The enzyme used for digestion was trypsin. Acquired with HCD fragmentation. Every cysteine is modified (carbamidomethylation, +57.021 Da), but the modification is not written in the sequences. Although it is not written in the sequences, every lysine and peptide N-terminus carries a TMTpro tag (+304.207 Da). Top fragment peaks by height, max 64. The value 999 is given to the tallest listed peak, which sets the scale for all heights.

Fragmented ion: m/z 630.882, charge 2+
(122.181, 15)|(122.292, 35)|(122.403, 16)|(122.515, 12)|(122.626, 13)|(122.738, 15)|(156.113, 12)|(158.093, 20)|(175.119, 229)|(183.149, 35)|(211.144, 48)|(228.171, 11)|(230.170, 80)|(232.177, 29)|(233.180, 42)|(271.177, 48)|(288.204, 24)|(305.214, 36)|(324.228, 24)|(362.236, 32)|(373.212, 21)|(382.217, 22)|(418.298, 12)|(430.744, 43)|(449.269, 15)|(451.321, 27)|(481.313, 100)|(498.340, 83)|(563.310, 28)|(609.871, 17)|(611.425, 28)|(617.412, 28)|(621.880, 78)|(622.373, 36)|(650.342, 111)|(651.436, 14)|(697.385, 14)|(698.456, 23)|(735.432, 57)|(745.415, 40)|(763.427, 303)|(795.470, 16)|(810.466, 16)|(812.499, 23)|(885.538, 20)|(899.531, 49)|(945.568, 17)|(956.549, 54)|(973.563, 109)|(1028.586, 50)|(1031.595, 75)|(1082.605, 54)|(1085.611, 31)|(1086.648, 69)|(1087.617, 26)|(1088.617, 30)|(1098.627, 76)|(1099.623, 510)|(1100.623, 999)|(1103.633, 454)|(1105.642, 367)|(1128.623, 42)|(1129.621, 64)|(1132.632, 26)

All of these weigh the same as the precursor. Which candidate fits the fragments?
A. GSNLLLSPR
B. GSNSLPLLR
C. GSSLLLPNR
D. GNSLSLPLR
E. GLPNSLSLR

Candidate B.

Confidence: confident, 99%
Annotated peaks:
- 158.093: y1-NH3
- 175.119: y1
- 271.177: y2-NH3
- 288.204: y2
- 305.214: tag ion
- 324.228: internal-LPL
- 362.236: b1
- 449.269: b2
- 481.313: y4-NH3
- 498.340: y4
- 563.310: b3
- 611.425: y5
- 621.880: precursor-H2O 2+
- 622.373: precursor-NH3 2+
- 650.342: b4
- 698.456: y6
- 735.432: a5
- 745.415: b5-H2O
- 763.427: b5
- 795.470: y7-NH3
- 812.499: y7
- 899.531: y8
- 945.568: a7
- 973.563: b7
- 1086.648: b8